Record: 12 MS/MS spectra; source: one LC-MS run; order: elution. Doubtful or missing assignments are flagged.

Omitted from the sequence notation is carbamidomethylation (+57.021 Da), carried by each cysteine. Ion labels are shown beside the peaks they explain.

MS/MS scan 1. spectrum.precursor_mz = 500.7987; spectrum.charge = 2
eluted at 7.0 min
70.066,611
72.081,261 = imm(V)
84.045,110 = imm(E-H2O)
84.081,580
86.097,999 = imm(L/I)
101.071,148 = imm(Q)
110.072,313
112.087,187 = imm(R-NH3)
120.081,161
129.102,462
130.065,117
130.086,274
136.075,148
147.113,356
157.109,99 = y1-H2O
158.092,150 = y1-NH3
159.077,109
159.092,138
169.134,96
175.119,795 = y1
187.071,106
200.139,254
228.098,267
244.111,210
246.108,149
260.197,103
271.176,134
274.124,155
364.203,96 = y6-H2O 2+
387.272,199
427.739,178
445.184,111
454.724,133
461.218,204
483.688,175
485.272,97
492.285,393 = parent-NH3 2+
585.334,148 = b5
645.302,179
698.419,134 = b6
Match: RVESLIQR (confidence 0.90)
Elemental formula: C42H77N15O13 | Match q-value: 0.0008 | From protein: Peroxisomal acyl-coenzyme A oxidase 2 (Acox2, Q9QXD1) | Protein's organism: Mus musculus | Precursor neutral mass: 999.583 Da

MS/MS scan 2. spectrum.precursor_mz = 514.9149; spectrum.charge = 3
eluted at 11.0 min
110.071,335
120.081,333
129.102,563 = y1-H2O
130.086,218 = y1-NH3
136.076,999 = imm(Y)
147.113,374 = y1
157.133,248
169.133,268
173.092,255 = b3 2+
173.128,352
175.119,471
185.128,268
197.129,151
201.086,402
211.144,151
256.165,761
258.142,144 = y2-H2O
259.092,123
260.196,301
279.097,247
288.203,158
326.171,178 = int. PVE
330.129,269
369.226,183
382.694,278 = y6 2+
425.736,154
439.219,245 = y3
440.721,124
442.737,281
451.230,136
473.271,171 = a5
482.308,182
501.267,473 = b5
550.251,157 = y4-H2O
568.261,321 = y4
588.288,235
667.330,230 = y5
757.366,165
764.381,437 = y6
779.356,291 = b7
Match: KTDGVYDPVEYEK (confidence 0.99)
Elemental formula: C69H103N15O25 | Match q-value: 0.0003 | From protein: Alpha-aminoadipic semialdehyde synthase, mitochondrial (Aass, Q99K67) | Protein's organism: Mus musculus | Precursor neutral mass: 1541.723 Da

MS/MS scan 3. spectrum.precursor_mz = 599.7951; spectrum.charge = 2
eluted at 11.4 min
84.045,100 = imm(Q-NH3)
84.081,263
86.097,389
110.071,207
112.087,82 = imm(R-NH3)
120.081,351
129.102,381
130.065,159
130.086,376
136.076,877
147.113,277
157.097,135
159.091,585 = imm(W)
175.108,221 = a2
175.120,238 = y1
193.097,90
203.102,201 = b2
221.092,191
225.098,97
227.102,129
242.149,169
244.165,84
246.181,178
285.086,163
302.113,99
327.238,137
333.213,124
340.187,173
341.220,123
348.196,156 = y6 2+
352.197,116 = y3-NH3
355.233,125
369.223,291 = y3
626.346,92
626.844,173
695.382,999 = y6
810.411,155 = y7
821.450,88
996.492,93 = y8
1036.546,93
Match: TTWDPTQPPR (confidence 0.99)
Elemental formula: C53H79N15O17 | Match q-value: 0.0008 | From protein: Cytochrome P450 (Cyp2d22, Q9JKY7) | Protein's organism: Mus musculus | Precursor neutral mass: 1197.576 Da

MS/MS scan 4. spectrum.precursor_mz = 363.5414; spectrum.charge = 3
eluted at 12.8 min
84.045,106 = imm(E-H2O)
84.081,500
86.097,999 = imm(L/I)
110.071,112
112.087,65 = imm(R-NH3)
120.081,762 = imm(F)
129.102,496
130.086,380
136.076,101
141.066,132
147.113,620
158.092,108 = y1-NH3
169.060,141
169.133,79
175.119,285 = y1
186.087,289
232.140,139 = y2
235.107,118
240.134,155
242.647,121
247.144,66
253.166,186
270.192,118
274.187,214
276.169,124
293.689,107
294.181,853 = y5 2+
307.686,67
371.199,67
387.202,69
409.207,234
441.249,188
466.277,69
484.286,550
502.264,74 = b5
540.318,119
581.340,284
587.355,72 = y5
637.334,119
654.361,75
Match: FPVTGLIEGR (confidence 0.90)
Elemental formula: C50H81N13O14 | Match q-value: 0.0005 | From protein: Myomesin-1 (Myom1, Q62234) | Protein's organism: Mus musculus | Precursor neutral mass: 1087.602 Da

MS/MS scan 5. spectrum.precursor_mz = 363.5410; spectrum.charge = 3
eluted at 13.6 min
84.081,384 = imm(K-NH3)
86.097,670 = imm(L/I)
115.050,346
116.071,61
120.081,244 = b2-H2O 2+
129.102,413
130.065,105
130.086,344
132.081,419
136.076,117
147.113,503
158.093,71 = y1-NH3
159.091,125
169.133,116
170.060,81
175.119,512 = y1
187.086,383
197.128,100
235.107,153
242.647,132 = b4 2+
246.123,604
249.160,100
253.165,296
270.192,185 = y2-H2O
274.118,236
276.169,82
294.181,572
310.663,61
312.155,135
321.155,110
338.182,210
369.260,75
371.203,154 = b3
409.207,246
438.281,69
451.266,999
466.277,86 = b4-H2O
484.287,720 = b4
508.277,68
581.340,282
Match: QKNLSTEIR (confidence 0.40); else RLPAPHQNR (confidence 0.10); else another sequence or form (confidence 0.50)
Another sequence also explains some of the peaks.
Precursor neutral mass: 1087.601 Da

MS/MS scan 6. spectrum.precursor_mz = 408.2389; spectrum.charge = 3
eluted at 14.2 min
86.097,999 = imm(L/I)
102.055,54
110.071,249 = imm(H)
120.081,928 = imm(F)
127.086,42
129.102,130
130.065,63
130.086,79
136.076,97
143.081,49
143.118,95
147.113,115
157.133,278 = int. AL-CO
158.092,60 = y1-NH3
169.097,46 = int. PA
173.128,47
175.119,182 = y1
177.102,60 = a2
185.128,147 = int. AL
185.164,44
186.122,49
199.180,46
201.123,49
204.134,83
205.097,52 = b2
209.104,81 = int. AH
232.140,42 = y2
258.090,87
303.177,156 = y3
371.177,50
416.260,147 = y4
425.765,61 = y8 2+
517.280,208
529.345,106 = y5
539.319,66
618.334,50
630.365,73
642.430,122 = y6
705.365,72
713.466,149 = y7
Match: FGPAHALIIAGR (confidence 0.99)
Elemental formula: C57H91N17O13 | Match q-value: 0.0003 | From protein: Solute carrier family 2, facilitated glucose transporter member 2 (Slc2a2, P14246) | Protein's organism: Mus musculus | Precursor neutral mass: 1221.695 Da

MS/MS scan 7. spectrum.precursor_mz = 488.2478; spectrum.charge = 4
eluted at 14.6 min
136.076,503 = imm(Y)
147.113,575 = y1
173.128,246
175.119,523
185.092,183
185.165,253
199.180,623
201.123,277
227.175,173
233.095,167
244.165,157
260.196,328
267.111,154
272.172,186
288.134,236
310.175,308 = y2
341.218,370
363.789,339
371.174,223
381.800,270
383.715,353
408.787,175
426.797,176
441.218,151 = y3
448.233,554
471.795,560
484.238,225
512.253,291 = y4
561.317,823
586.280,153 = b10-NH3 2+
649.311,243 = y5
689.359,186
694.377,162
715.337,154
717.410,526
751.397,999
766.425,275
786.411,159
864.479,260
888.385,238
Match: KFSAVHEFQNLHAMYK (confidence 0.90)
Elemental formula: C90H132N24O23S | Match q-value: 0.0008 | From protein: Glycogen [starch] synthase, liver (Gys2, Q8VCB3) | Protein's organism: Mus musculus | Precursor neutral mass: 1948.962 Da

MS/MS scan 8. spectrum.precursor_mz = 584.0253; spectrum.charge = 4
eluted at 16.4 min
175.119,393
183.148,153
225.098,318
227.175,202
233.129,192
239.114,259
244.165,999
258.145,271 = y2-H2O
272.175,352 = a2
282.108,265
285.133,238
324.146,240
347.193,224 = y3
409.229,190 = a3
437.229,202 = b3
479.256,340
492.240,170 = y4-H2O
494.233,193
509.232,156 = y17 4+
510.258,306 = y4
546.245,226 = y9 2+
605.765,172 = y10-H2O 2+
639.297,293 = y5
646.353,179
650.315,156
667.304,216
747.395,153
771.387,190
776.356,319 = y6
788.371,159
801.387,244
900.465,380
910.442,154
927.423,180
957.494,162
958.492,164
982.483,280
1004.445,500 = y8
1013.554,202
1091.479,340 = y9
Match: LWHTSSVFFHSPMHEYAEK (confidence 0.90)
Elemental formula: C109H149N27O29S | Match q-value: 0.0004 | From protein: Alanine--glyoxylate aminotransferase 2, mitochondrial (Agxt2, Q3UEG6) | Protein's organism: Mus musculus | Precursor neutral mass: 2332.072 Da

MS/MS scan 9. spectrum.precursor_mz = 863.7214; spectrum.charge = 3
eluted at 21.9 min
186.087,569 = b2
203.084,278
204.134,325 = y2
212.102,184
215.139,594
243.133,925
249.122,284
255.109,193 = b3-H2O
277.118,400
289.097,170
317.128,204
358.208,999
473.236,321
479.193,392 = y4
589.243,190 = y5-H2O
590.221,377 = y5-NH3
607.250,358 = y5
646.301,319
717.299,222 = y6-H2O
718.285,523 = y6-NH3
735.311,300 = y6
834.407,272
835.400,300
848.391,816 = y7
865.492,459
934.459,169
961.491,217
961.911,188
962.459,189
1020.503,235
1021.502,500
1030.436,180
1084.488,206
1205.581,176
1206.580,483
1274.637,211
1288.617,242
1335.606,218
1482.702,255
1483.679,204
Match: NASNPLAHYDDTAEEILQQCDGK (confidence 0.90)
Elemental formula: C107H165N31O42S | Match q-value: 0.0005 | From protein: Cystathionine beta-synthase (Cbs, Q91WT9) | Protein's organism: Mus musculus | Precursor neutral mass: 2588.142 Da
Another precursor seems to contribute: IEFEGQSVDFVDPNK (2+, m/z 862.41): b2 243.133, y3 358.208, y4 473.236, y9 1020.503, y11 1205.581

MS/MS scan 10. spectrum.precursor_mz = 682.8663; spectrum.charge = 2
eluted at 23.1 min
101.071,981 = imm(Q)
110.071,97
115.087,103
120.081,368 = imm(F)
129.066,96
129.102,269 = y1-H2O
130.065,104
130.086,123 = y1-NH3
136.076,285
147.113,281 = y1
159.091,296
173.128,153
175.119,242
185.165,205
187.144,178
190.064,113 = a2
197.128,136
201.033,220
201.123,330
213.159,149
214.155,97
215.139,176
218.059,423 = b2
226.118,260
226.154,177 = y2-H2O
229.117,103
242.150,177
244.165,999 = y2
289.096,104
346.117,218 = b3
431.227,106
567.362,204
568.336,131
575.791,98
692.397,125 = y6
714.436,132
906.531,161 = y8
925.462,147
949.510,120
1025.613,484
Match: GCQLTLTFSIPK (confidence 0.99)
Elemental formula: C61H101N15O18S | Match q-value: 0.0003 | From protein: Kynureninase (Kynu, Q9CXF0) | Protein's organism: Mus musculus | Precursor neutral mass: 1363.718 Da

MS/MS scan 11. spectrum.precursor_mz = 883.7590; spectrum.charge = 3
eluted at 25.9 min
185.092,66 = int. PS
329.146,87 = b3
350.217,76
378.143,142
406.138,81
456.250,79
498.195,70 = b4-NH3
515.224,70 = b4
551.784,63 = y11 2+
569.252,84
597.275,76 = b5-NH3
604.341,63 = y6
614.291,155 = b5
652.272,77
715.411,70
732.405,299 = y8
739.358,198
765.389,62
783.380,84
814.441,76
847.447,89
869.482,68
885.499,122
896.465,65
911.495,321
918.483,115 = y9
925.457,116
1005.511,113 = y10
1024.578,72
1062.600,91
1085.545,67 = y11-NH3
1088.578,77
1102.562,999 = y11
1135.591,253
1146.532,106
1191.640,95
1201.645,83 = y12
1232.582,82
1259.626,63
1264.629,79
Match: QAEWVPDFGPSSFVPSWGATVTGAR (confidence 0.90)
Elemental formula: C122H173N31O36 | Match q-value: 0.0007 | From protein: Formimidoyltransferase-cyclodeaminase (Ftcd, Q91XD4) | Protein's organism: Mus musculus | Precursor neutral mass: 2648.255 Da

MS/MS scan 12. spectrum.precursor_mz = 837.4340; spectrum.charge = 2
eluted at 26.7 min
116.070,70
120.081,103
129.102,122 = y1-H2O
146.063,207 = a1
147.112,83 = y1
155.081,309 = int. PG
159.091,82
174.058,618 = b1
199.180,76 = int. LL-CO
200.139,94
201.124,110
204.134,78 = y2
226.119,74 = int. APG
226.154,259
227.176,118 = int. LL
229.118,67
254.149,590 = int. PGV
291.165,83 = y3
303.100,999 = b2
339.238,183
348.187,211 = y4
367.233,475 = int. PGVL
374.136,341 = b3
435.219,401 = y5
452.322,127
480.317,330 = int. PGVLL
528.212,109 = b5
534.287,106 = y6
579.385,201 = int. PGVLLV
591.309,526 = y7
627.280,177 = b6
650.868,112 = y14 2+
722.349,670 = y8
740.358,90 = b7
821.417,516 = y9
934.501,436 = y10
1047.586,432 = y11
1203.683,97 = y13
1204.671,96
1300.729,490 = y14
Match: (ac)-MEAPGVLLVMGVSGSGK (confidence 0.99)
Elemental formula: C72H124N18O23S2 | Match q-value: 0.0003 | From protein: Probable gluconokinase (Idnk, Q8R0J8) | Protein's organism: Mus musculus | Precursor neutral mass: 1672.853 Da

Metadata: Organism: Mus musculus. Recorded for this sample: strain: C57BL/6; material: liver; health: healthy adult male; extract: tryptic and Lys-C peptides. The digest was prepared with trypsin. MS used: Q Exactive.